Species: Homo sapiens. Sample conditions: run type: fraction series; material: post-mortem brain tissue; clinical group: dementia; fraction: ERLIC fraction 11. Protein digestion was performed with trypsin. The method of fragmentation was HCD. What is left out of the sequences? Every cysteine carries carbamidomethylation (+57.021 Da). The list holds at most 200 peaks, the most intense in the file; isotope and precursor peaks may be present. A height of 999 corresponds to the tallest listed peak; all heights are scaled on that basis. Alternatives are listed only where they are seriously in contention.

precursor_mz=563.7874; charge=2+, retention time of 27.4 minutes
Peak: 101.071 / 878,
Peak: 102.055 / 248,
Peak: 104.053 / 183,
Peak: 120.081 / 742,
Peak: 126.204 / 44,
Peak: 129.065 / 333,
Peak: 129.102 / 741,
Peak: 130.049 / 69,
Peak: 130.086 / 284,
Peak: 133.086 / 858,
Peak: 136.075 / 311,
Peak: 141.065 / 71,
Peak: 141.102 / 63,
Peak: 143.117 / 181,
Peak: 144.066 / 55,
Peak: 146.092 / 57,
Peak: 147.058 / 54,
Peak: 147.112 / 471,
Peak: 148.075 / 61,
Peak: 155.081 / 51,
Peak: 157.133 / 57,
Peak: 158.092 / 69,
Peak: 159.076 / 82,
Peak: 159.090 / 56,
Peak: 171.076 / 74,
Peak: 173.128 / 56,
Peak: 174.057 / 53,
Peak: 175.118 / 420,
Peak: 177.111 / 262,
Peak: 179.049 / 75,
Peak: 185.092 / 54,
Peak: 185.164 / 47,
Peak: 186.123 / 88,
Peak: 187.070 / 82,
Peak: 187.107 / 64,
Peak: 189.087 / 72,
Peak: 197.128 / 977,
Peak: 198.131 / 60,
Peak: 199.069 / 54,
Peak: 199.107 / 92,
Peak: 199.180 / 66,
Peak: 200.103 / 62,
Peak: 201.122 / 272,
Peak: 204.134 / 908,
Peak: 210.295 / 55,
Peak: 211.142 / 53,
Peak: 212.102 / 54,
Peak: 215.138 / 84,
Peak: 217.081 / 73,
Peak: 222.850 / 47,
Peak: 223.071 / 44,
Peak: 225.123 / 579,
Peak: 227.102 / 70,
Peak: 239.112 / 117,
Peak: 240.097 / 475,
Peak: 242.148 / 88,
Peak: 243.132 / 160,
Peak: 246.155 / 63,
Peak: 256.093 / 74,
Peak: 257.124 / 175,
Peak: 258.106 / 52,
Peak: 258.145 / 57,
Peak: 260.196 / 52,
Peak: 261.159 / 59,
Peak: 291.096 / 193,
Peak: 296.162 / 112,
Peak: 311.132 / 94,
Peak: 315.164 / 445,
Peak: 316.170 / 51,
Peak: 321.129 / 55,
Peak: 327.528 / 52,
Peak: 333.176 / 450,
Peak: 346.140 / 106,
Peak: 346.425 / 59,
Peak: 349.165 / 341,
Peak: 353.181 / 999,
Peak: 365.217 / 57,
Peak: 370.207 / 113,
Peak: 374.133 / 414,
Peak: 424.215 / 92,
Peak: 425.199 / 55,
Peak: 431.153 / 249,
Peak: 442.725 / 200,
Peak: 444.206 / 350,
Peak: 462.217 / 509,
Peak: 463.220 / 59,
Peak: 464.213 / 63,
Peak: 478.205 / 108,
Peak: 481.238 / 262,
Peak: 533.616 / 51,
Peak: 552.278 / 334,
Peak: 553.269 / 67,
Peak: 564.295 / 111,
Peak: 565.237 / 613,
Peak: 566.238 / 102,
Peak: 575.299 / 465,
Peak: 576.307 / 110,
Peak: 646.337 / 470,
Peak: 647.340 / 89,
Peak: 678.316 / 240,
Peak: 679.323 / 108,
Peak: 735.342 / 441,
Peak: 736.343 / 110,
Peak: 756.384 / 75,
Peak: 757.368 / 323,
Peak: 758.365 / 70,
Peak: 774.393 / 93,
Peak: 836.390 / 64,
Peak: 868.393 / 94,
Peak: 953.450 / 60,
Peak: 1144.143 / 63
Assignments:
147.112: y1+ +K
204.134: y2+ +G
333.176: y3+ +E
462.217: y4+ +E
575.299: y5+ +L
646.337: y6+ +A
774.393: y7+ +Q
225.123: b2+ +[-17.0265]-QL
353.181: b3+ +Q
481.238: b4+ +Q
552.278: b5+ +A
129.102: y1-H2O+
130.086: y1-NH3+
186.123: y2-H2O+
187.107: y2-NH3+
315.164: y3-H2O+
444.206: y4-H2O+
756.384: y7-H2O+
757.368: y7-NH3+
442.725: y8-H2O++
464.213: b4-NH3+
197.128: a2+
159.076: EG-CO internal
187.070: EG internal
200.103: QA internal
215.138: LE-CO internal
242.148: LQ internal
243.132: LE internal
257.124: QQ internal
370.207: LQQ internal
101.071: Q immonium
102.055: E immonium
198.131: a2+ isotope
316.170: y3-H2O+ isotope
463.220: y4+ isotope
576.307: y5+ isotope
647.340: y6+ isotope
758.365: y7-NH3+ isotope
Sequence: [-17.0265]-QLQQALEEGK
Confidence: highly likely
Also possible: none found
Chemical formula: C48H79N13O18
Precursor mass error: -5.6 ppm
Matched intensity: 53%
Species: Homo sapiens